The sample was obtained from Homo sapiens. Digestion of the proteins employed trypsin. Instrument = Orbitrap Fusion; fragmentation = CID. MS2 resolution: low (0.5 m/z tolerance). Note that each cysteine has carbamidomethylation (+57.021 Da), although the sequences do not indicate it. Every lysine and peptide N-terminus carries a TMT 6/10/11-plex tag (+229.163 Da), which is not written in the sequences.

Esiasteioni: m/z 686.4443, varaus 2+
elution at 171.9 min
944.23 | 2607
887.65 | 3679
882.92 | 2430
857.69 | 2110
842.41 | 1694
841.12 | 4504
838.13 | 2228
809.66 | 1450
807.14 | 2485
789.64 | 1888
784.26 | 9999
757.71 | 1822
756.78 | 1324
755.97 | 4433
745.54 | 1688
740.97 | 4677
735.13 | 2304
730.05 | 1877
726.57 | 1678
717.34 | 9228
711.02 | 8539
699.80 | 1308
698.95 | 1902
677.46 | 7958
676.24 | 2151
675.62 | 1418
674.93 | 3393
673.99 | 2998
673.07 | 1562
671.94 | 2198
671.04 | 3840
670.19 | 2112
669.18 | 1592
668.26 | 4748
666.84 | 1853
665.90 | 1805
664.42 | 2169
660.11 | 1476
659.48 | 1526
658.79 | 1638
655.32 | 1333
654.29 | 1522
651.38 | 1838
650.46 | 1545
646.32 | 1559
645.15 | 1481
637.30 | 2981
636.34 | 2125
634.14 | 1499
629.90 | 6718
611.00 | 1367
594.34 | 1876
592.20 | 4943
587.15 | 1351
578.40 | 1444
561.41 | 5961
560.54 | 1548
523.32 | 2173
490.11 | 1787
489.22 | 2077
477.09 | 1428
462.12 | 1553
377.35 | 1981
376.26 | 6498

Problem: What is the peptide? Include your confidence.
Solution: FLFFVLK [95%]

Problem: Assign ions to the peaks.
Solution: y1 376.26, y2 489.22, b3 637.30, b4 784.26, a2 462.12, precursor-H2O(2+) 677.46

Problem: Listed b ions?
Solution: b3 and b4.

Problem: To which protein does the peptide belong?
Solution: Protein HID1 (HID1, Q8IV36), residues 385 to 391.